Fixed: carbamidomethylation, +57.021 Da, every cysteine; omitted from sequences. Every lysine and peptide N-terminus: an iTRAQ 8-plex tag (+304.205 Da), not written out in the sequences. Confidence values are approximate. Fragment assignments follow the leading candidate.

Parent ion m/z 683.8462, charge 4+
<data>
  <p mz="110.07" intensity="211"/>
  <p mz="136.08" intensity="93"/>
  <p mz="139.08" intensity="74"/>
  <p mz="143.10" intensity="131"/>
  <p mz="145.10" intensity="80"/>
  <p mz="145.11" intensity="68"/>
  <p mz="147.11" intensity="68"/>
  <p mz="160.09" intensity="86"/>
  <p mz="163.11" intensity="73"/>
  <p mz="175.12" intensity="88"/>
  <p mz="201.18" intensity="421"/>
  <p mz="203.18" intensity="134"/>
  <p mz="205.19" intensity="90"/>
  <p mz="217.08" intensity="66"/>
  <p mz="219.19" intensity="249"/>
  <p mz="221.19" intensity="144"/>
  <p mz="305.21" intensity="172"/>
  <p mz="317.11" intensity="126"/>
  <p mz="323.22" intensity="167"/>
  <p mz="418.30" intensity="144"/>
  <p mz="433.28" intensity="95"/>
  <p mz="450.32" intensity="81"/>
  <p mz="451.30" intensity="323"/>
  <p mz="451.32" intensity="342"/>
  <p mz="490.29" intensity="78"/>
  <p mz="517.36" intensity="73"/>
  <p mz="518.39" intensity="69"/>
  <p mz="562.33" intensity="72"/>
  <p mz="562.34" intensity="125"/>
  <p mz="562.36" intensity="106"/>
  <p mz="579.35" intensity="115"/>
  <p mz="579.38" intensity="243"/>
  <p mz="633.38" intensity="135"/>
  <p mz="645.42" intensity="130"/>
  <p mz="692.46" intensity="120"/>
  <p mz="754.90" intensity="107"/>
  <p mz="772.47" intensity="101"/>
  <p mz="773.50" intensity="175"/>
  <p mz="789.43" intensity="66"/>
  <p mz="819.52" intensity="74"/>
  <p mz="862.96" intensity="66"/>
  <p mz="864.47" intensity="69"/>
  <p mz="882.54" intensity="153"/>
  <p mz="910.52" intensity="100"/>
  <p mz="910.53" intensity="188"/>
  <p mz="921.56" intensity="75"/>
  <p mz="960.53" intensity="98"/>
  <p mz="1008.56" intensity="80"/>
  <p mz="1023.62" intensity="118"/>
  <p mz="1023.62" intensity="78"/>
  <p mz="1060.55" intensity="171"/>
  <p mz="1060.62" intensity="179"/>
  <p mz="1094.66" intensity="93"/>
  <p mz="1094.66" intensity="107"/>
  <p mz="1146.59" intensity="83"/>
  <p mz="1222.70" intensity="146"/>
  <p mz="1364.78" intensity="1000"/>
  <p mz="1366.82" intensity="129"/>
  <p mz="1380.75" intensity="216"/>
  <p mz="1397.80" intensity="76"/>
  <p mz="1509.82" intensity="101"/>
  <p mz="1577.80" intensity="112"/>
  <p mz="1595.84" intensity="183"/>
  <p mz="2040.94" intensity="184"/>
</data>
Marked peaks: 110.07 (immonium H) | 305.21 (tag ion) | 317.11 (int(SGGD)) | 418.30 (b1) | 451.32 (y1) | 517.36 (b2) | 562.34 (y2-NH3) | 579.38 (y2) | 633.38 (b10(2+)) | 645.42 (b3) | 692.46 (y3) | 754.90 (b12(2+)) | 773.50 (b4) | 789.43 (b13-H2O(2+)) | 862.96 (b14(2+)) | 882.54 (a5) | 910.53 (b5) | 921.56 (y6) | 1008.56 (y7) | 1023.62 (b6) | 1094.66 (b7) | 1380.75 (b11) | 1577.80 (b13-H2O) | 1595.84 (b13) | 2040.94 (b18)
Top hit: LVQQHLAGGGDQSESGGDIQK
Est. probability: 99%
Formula: C101[13C]14H190N34[15N]2O40
Precursor error: -29.0 ppm
Explained intensity: 40%
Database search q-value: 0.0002
Protein match: RWP-RK domain-containing protein (Ahy_Scaffold1g107205, A0A444WV06)
Order taken from the database: G16-D18

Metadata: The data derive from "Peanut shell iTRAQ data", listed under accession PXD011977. The sample originates from Arachis hypogaea. Sample conditions: run type: fraction series; material: shell; extract: high-pH reversed-phase peptide fraction; itraq channels: mixed treatment conditions. Peptides were produced with trypsin as the protease. Measured on TripleTOF 5600.